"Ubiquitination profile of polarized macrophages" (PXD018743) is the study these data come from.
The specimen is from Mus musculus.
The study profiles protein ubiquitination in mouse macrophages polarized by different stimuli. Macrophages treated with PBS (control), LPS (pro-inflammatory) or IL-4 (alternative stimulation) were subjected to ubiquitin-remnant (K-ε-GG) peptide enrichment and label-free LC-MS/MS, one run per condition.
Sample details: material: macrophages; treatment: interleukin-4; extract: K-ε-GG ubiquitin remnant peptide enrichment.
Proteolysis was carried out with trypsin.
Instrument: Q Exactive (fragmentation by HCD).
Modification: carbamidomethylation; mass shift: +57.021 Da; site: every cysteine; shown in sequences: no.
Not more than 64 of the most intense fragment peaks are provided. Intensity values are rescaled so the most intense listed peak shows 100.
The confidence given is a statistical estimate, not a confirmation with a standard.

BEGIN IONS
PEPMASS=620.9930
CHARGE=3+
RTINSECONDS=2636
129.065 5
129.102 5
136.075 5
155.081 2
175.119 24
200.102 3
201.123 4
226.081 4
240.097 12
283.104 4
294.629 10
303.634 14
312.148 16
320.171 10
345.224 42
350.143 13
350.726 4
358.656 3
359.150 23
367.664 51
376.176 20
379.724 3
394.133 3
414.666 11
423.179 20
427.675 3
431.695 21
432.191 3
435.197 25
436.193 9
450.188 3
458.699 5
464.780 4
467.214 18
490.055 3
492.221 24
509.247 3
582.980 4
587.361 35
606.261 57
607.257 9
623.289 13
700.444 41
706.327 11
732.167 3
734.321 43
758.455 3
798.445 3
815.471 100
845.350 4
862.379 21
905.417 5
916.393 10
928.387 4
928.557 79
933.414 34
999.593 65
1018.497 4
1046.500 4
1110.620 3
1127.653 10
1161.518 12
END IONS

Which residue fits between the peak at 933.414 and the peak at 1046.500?
For a gap of 113.086, the match is leucine or isoleucine (L/I), with residue mass 113.084.

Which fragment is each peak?
- 175.119: y1 +R
- 345.224: y3 +GL
- 587.361: y4 +K(gg)
- 700.444: y5 +L
- 350.726: y5++
- 815.471: y6 +D
- 928.557: y7 +L
- 464.780: y7++
- 999.593: y8 +A
- 1127.653: y9 +Q
- 320.171: b2 +RY
- 435.197: b3 +D
- 492.221: b4 +G
- 606.261: b5 +N
- 303.634: b5++
- 734.321: b6 +Q
- 367.664: b6++
- 862.379: b7 +Q
- 431.695: b7++
- 933.414: b8 +A
- 467.214: b8++
- 1046.500: b9 +L
- 1161.518: b10 +D
- 798.445: y6-NH3
- 1110.620: y9-NH3
- 294.629: b5-H2O++
- 358.656: b6-H2O++
- 359.150: b6-NH3++
- 845.350: b7-NH3
- 423.179: b7-NH3++
- 916.393: b8-NH3
- 458.699: b8-NH3++
- 706.327: a6
- 905.417: a8
- 200.102: int. QA
- 136.075: immonium Y

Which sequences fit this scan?
RYDGNQQALDLK(gg)GLR
Assignment confidence: high, 99%
Lower-ranked matches: none

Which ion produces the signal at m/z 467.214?
Peak at m/z 467.214, assigned b8++: the first 8 residues (RYDGNQQA), charge 2+.

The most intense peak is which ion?
mz=815.471; ion=y6; description=the last 6 residues (DLKGLR), charge 1+